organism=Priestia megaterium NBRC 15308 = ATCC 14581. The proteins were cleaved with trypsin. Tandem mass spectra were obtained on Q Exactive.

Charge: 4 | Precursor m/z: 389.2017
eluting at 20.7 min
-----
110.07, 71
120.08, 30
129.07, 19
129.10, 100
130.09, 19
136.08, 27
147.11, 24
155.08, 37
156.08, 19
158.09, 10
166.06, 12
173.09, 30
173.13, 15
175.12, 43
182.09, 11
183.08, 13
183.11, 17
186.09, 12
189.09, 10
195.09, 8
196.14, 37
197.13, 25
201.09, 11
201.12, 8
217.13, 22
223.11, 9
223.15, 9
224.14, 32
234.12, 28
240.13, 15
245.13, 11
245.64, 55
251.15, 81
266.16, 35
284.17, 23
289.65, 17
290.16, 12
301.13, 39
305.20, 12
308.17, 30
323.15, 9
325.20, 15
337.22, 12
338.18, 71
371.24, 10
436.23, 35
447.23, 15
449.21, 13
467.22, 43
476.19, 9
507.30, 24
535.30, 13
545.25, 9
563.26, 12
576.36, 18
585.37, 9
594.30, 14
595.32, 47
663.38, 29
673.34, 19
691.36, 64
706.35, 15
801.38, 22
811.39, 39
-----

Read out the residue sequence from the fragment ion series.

Precursor record: m/z 389.2017 | charge 4+ | neutral mass 1552.778 Da.

y ladder, read from the C-terminal end, beginning with water plus a proton (19.018):
y1 147.11: +128.09 = K
y2 284.17: +137.06 = H
y3 447.23: +163.06 = Y
y4 594.30: +147.07 = F
y5 691.36: +97.06 = P
From the last y ion to the intact peptide (MH+): 862.42 = a gap that this step does not resolve

We read the b series from the N-terminus, starting from a proton (1.007):
b2 251.15: +250.14 = a mass that would fit H + L/I
b3 308.17: +57.02 = G
b4 436.23: +128.06 = Q
b5 535.30: +99.07 = V

Between the cleavages of b 535.30 and y 691.36, by the precursor mass: 328.13 = a gap that this step does not resolve

The steps fix {250.14}GQV{328.13}PFYHK, where a mass stands for residues that they leave open.

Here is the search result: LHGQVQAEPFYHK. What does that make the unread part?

LH weighs 250.143, for the gap of 250.14.
QAE weighs 328.138, for the gap of 328.13.
Total: 1552.779 Da calculated, 1552.778 Da from the precursor.

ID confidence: near certain
Matched peaks: y1 (147.11) | y2 (284.17) | y3 (447.23) | y4 (594.30) | y5 (691.36) | b2 (251.15) | b3 (308.17) | b4 (436.23) | b5 (535.30) | y1-H2O (129.10) | y1-NH3 (130.09) | y2-H2O (266.16) | b3-H2O (290.16) | a2 (223.15) | a5 (507.30) | int HGQ (323.15) | int PFYH (545.25) | H immonium (110.07) | F immonium (120.08) | Y immonium (136.08)